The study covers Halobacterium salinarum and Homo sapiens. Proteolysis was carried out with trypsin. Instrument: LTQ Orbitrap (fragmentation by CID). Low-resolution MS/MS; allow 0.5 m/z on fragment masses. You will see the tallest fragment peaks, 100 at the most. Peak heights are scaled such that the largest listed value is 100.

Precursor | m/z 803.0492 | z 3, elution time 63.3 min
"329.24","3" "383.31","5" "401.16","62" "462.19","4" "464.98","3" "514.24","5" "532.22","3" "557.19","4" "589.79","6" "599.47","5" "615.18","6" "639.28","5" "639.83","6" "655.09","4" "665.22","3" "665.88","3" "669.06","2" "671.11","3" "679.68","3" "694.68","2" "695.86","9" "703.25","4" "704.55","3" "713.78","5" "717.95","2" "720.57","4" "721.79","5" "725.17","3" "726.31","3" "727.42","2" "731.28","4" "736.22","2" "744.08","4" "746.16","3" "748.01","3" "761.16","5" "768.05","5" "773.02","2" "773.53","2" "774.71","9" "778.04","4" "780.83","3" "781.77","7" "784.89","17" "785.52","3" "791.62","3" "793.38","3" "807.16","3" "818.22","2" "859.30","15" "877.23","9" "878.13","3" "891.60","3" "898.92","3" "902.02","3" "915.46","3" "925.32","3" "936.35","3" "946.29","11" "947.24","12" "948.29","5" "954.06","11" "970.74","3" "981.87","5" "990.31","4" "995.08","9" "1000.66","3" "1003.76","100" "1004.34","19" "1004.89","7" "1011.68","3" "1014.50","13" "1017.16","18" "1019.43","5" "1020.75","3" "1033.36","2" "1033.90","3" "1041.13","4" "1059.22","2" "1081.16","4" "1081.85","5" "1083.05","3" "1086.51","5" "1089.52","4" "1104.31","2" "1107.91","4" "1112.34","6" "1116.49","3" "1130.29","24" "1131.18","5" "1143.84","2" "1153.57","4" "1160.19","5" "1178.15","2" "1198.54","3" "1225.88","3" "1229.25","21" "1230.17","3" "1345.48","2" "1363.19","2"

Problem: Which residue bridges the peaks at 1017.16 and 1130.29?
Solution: Between the peaks lies a gap of 113.13, matching leucine or isoleucine (L/I), for which the residue mass is 113.08.

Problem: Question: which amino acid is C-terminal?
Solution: The residue is arginine (R).

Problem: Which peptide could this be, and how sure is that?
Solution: LDFQDDLVALVDGFDDDLPER - almost certain

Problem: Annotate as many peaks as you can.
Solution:
- b18(2+), 1003.76
- y3, 401.16
- b10, 1130.29
- b11, 1229.25
- b9, 1017.16
- y7, 859.30
- b17(2+), 947.24
- b8, 946.29
- y12(2+), 695.86
- b18-18(2+), 995.08
- b14(2+), 774.71
- b10 M+1, 1131.18
- y4, 514.24
- y6, 744.08
- b11 M+1, 1230.17

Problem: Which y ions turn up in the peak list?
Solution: y3, y4, y6, y7 and y12.